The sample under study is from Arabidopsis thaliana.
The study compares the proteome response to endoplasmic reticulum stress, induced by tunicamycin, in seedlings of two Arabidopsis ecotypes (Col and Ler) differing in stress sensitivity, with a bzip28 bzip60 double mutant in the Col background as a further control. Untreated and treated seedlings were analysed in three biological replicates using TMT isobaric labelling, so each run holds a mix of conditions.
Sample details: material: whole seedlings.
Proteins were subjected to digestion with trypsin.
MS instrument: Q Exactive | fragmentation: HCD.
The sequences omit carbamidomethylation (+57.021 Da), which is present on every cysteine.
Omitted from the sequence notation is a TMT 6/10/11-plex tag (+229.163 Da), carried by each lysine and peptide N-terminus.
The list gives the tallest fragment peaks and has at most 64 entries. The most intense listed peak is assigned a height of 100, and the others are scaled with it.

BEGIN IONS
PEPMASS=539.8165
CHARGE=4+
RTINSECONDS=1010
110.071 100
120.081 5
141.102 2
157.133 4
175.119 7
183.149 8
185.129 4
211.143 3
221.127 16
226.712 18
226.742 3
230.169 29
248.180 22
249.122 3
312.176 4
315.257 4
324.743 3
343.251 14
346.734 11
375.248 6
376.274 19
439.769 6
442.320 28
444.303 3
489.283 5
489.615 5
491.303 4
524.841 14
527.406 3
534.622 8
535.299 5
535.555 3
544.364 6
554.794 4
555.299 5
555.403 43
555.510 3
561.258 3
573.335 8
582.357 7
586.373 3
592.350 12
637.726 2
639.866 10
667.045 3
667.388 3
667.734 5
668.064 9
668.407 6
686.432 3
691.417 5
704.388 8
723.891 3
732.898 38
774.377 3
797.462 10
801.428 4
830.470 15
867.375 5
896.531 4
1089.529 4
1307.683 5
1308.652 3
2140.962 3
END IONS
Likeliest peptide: IVLHGEDDKVTDK - 99%
Mods: only the fixed ones; Formula: C87[13C]12H165N20[15N]3O29; Precursor mass error: -4.1 ppm; Explained intensity: 65%; Bond coverage: 12 of 12; Observed mass: 2155.237 Da; Peptide ends: one end was not made by the enzyme; Stretches of unproven order: none
Annotation:
110.071	Imm-H
555.403	b3+
732.898	y9++
230.169	tag ion
442.320	b2+
376.274	y1+
524.841	y5++
343.251	b1+
592.350	y3+
346.734	b4++
639.866	y7++
534.622	y10+++
704.388	y8++
582.357	y6++
439.769	b6++
375.248	b5++
691.417	y4+
555.299	b8++ M+1
489.615	b9+++ M+1
489.283	b9+++
801.428	y10++
491.303	y2+
554.794	b8++
315.257	a1+
723.891	y9-H2O++
535.555	p-NH3++++
527.406	a3+